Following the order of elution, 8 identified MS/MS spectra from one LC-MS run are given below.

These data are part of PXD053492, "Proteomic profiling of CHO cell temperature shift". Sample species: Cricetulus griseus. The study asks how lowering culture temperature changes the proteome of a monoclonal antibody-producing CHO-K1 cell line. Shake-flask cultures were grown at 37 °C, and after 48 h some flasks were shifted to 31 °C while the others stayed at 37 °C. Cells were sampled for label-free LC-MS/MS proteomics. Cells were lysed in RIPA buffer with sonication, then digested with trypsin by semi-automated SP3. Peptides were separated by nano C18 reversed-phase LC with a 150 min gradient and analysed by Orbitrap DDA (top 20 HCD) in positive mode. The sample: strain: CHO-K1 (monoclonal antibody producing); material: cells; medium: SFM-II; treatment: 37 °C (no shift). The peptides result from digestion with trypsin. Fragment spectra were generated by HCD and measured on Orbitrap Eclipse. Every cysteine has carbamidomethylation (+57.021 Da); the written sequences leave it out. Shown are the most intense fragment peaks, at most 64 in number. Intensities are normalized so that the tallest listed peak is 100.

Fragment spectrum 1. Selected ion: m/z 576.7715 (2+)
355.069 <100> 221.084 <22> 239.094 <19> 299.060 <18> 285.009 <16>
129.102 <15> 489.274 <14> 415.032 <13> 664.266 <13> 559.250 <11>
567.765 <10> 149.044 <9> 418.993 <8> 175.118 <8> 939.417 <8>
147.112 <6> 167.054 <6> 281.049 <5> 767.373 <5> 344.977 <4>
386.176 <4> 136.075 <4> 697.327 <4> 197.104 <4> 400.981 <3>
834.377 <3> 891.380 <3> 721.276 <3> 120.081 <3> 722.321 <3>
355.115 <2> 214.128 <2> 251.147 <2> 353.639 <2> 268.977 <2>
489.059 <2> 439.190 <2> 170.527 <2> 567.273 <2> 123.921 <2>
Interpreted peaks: y5 at 489.274 | b6 at 664.266 | precursor-H2O^2+ at 567.765 | y1 at 175.118 | y9 at 939.417 | y7 at 767.373 | b4 at 386.176 | imm. Y at 136.075 | b2-NH3 at 197.104 | b8 at 834.377 | b9 at 891.380 | b7 at 721.276 | b2 at 214.128
Shortlist:
- GRGDYDGIGSR - 99%
Matched intensity: 22%
Backbone bonds with an ion: 7 of 10
Observed mass: 1151.528 Da
Order not fixed by the main ion series: G1-R2, G3-D4, Y5-D6

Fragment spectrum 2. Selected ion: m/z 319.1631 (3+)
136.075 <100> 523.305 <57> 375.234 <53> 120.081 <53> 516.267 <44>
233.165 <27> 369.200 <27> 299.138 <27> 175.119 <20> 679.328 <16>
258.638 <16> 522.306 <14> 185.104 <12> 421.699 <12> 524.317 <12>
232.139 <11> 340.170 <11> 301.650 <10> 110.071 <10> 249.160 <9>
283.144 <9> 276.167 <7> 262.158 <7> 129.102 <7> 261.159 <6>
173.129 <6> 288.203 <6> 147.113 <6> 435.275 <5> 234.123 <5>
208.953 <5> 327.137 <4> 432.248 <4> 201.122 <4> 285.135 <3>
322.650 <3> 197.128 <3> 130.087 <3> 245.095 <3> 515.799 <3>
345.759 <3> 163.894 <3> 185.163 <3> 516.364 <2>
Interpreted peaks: imm. Y at 136.075 | imm. F at 120.081 | y4 at 516.267 | y3 at 369.200 | y1 at 175.119 | y5 at 679.328 | y4^2+ at 258.638 | y3^2+ at 185.104 | y6^2+ at 421.699 | y2 at 232.139 | y5^2+ at 340.170 | imm. H at 110.071 | a2 at 249.160 | internal FH at 285.135
Shortlist:
- LYYFHGR - 99%
Matched intensity: 53%
Backbone bonds with an ion: 6 of 6
Protein: Glutathione S-transferase (LOC100753254, G3I5H1)
Observed mass: 954.467 Da
Order not fixed by the main ion series: none

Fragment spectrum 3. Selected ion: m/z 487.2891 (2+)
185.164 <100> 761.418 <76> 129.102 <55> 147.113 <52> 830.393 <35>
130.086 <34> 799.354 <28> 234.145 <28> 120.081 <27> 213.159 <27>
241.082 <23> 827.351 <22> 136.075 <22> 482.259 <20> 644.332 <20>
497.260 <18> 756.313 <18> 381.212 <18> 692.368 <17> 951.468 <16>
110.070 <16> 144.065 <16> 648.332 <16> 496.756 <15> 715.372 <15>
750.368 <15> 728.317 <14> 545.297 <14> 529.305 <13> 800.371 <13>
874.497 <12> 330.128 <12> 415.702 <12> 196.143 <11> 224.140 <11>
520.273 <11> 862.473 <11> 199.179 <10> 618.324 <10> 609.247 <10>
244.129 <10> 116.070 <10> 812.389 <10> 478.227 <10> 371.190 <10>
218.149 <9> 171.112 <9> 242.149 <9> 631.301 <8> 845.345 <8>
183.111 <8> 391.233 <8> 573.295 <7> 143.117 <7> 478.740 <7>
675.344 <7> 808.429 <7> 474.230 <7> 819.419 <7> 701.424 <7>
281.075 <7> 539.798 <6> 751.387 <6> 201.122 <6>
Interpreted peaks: a2 at 185.164 | y6 at 761.418 | y1-H2O at 129.102 | y1 at 147.113 | y1-NH3 at 130.086 | b2 at 213.159 | y6^2+ at 381.212 | y5 at 648.332 | y7 at 874.497 | y4 at 520.273 | internal IQE at 371.190 | y5-NH3 at 631.301 | y3 at 391.233
Shortlist:
- VIIQEMLK - 99%
Matched intensity: 39%
Backbone bonds with an ion: 6 of 7
Observed mass: 972.564 Da
Order not fixed by the main ion series: M6-L7

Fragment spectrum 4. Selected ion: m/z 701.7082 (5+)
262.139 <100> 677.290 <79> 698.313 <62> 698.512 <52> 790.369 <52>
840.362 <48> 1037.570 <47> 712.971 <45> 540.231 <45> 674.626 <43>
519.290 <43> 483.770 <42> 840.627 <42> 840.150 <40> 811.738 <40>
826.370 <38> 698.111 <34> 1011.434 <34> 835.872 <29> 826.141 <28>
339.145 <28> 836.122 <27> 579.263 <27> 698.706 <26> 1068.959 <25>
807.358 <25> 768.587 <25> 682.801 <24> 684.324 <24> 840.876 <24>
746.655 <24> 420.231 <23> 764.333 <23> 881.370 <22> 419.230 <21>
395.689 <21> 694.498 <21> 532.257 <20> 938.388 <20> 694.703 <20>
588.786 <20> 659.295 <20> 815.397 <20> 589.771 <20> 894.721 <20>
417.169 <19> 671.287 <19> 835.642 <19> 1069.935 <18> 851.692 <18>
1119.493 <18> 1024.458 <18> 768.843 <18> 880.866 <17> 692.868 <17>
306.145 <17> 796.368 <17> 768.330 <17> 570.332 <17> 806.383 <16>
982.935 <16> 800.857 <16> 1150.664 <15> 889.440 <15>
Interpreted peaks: y2 at 262.139 | y5 at 677.290 | precursor-NH3^5+ at 698.313 | precursor-NH3^5+ isotope at 698.512 | y6 at 790.369 | y20^3+ at 712.971 | y4 at 540.231 | y19^3+ at 674.626 | precursor-H2O^5+ at 698.111 | y19^2+ at 1011.434 | y5^2+ at 339.145 | y15^3+ at 579.263 | precursor-NH3^5+ 2nd isotope at 698.706 | y20^2+ at 1068.959 | y12^2+ at 682.801 | y21^3+ at 746.655 | y6^2+ at 395.689 | y9^2+ at 532.257 | b6-H2O at 659.295 | y10^2+ at 589.771 | b4-H2O at 417.169 | y24^3+ at 851.692 | y21^2+ at 1119.493 | b3 at 306.145 | b7-H2O at 806.383 | y18^2+ at 982.935 | y7 at 889.440
Shortlist:
- FGTEELFKDEATDGGGDNKEGEDSSVIHYDDK - 90%
Matched intensity: 49%
Backbone bonds with an ion: 15 of 31
Observed mass: 3503.505 Da
Order not fixed by the main ion series: F1-T3, E4-K8, D9-A11, G15-D17, N18-E20, G21-E22, Y29-D30, D31-K32

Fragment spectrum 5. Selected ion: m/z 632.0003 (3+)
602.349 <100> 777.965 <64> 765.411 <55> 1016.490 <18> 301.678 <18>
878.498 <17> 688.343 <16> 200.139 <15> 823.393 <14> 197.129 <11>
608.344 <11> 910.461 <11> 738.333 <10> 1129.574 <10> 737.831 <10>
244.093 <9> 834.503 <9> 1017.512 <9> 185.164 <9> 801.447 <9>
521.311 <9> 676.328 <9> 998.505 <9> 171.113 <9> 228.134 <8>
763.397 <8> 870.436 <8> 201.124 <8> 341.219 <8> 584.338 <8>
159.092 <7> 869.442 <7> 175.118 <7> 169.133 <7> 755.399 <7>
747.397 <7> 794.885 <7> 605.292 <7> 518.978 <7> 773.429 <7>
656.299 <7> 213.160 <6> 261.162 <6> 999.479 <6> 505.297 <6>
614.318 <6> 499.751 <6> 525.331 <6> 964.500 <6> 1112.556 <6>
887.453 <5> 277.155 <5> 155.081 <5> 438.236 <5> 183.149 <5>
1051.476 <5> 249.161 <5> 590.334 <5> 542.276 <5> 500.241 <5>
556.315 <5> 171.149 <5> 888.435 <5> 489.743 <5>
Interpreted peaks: y6 at 602.349 | y7 at 765.411 | b9 at 1016.490 | y6^2+ at 301.678 | y8 at 878.498 | internal AK at 200.139 | b6-H2O at 608.344 | b10 at 1129.574 | internal NE at 244.093 | b5-H2O at 521.311 | b9-H2O at 998.505 | b8-NH3 at 870.436 | y4-NH3^2+ at 201.124 | y6-H2O at 584.338 | b8-H2O at 869.442 | b7-H2O at 755.399 | y7-H2O at 747.397 | b7 at 773.429 | b5-H2O^2+ at 261.162 | b9-NH3 at 999.479 | y5 at 505.297 | b9-H2O^2+ at 499.751 | b10-NH3 at 1112.556 | b8 at 887.453 | internal LY at 277.155 | internal LY-CO at 249.161 | b9-NH3^2+ at 500.241
Shortlist:
- EAKPLSFNELYPSGTLK - 90%
Matched intensity: 53%
Backbone bonds with an ion: 6 of 16
Observed mass: 1892.979 Da
Order not fixed by the main ion series: E1-F7, S13-K17

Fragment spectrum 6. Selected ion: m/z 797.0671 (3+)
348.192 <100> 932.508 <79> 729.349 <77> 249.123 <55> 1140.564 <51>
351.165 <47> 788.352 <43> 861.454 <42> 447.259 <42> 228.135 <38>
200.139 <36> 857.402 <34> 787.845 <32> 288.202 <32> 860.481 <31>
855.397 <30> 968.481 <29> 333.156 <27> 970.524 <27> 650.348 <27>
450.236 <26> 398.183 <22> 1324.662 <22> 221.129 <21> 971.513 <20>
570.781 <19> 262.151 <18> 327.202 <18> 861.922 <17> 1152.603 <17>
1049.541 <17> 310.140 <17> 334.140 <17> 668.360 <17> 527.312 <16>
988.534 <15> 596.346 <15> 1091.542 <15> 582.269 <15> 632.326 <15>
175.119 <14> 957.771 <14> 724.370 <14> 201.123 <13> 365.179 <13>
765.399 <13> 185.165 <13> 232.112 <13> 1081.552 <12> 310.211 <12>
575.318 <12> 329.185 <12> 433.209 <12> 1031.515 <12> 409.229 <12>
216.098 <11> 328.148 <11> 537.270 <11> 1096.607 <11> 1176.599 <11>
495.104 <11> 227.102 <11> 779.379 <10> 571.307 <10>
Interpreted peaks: y7 at 729.349 | y12 at 1140.564 | b2 at 228.135 | a2 at 200.139 | y9 at 857.402 | y19^2+ at 968.481 | b6-H2O at 650.348 | internal PWN at 398.183 | y14 at 1324.662 | y12^2+ at 570.781 | y2 at 262.151 | internal PET-H2O at 310.140 | b6 at 668.360 | internal PWNPS at 582.269 | y1 at 175.119 | internal PETIPW at 724.370 | y7^2+ at 365.179 | internal PET at 328.148 | b5-H2O at 537.270
Shortlist:
- NLPETIPWNPSPSVGAPGTPDSR - 90%
Matched intensity: 32%
Backbone bonds with an ion: 9 of 22
Observed mass: 2388.179 Da
Order not fixed by the main ion series: N1-L2, P3-E4, T5-I6, P7-N9, P10-S11, P12-V14, G15-A16, P17-D21

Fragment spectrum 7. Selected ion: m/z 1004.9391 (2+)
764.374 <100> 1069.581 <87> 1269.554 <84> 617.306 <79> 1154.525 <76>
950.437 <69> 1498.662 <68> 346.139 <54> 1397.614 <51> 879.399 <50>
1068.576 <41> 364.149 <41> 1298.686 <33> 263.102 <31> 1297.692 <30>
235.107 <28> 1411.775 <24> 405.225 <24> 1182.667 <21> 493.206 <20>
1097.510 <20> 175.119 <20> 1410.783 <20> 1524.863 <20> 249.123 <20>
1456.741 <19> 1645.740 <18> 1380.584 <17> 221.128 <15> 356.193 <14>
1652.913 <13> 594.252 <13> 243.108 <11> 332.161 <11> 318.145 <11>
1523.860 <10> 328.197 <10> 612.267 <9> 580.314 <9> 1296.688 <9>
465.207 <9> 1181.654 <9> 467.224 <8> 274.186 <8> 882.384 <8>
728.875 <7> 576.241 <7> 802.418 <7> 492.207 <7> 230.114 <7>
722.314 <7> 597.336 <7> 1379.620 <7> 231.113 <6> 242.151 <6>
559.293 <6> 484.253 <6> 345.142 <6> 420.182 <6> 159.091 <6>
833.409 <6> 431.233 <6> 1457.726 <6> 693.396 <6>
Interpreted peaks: y6 at 764.374 | y11 at 1269.554 | y5 at 617.306 | y10 at 1154.525 | y8 at 950.437 | y13 at 1498.662 | b3-H2O at 346.139 | y12 at 1397.614 | y7 at 879.399 | b3 at 364.149 | b2 at 263.102 | a2 at 235.107 | y3 at 405.225 | b4-H2O at 493.206 | y9 at 1097.510 | y1 at 175.119 | internal FT at 249.123 | y14 at 1645.740 | y12-NH3 at 1380.584 | internal FT-CO at 221.128 | b5-H2O at 594.252 | b5 at 612.267 | y2 at 274.186 | internal FTQD at 492.207 | internal TQ at 230.114 | b6-H2O at 722.314 | internal FT-H2O at 231.113 | internal TQD at 345.142
Shortlist:
- DFTFTQDGFADFPDMVR - 99%
Matched intensity: 65%
Backbone bonds with an ion: 14 of 16
Observed mass: 2007.864 Da
Order not fixed by the main ion series: D1-F2, P13-D14
Likely also present: GANIQLLDLPGIIEGAAQGR, 2+, precursor 1003.55. Ions: b3 at 243.108 | b4 at 356.193 | y4 at 431.233 | b5 at 484.253 | y6 at 559.293 | b6 at 597.336 | y11 at 1068.576 | y12 at 1181.654 | y13 at 1296.688

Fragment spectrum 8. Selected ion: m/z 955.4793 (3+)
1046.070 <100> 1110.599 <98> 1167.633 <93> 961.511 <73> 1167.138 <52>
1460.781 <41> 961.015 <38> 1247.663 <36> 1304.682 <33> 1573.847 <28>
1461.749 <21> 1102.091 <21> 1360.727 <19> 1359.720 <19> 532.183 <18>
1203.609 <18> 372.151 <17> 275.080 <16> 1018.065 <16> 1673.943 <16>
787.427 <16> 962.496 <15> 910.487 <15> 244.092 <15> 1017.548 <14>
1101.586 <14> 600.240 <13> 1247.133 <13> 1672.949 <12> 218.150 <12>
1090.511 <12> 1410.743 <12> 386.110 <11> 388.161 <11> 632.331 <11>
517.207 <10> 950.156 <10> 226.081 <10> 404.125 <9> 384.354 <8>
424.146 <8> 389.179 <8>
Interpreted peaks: y19^2+ at 1046.070 | y20^2+ at 1110.599 | y21^2+ isotope at 1167.633 | y8 at 961.511 | y21^2+ at 1167.138 | y13 at 1460.781 | y17^2+ at 961.015 | y14 at 1573.847 | y20-NH3^2+ at 1102.091 | y12 isotope at 1360.727 | y12 at 1359.720 | b5 at 532.183 | y10 at 1203.609 | b4 at 372.151 | internal NC at 275.080 | y14^2+ at 787.427 | y16^2+ at 910.487 | internal EN at 244.092 | y18^2+ at 1017.548 | y20-H2O^2+ at 1101.586 | y22^2+ at 1247.133 | y2 at 218.150 | internal ENC-H2O at 386.110 | y5 at 632.331 | internal ENCL at 517.207 | internal EN-H2O at 226.081 | internal ENC at 404.125
Shortlist:
- GAENCLEGLTFVITGVLESIEREEAK - 99%
Matched intensity: 78%
Backbone bonds with an ion: 14 of 25
Observed mass: 2863.416 Da
Order not fixed by the main ion series: G1-N4, F11-V12, G15-V16, L17-E18, S19-E21, R22-E24, A25-K26